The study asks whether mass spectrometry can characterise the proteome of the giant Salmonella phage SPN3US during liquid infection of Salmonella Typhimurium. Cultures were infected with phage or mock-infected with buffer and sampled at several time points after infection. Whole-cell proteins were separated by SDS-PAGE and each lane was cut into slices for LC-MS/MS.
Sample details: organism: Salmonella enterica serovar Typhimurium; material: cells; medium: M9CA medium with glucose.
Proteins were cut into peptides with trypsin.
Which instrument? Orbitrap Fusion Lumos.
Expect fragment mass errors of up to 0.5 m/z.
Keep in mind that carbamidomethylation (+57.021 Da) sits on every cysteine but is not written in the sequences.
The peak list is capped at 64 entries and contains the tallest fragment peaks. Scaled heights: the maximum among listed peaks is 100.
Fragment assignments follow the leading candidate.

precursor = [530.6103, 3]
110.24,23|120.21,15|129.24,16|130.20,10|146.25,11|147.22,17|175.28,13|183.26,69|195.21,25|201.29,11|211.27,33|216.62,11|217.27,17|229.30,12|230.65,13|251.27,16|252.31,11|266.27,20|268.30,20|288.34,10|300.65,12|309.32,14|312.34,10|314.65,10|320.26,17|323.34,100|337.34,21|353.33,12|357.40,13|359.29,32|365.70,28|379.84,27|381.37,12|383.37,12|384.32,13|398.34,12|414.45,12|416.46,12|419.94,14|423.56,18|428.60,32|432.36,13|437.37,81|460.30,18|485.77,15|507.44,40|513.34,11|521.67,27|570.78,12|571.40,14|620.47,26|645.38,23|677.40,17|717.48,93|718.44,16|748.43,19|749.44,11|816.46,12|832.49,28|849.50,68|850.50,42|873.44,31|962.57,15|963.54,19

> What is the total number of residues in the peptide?
14 residues long.

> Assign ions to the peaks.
{"147.22": "y1 +K", "337.34": "y2 +W[Trp->Kynurenin]", "507.44": "y4 +GL", "620.47": "y5 +L", "717.48": "y6 +P", "359.29": "y6(2+)", "832.49": "y7 +D", "195.21": "b2 +GH", "460.30": "b4 +QH", "230.65": "b4(2+)", "266.27": "b5(2+) +A", "645.38": "b6 +N", "379.84": "b7(2+) +L", "873.44": "b8 +D", "437.37": "b8(2+)", "485.77": "b9(2+) +P", "570.78": "b11(2+) +LG", "320.26": "y2-NH3", "513.34": "b5-H2O", "323.34": "b6(2+) or b3", "110.24": "imm H", "718.44": "y6 13C"}

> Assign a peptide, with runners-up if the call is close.
GHQHANLDPLGLW[Trp->Kynurenin]K
Assignment confidence: very likely, 90%
Runners-up: none in contention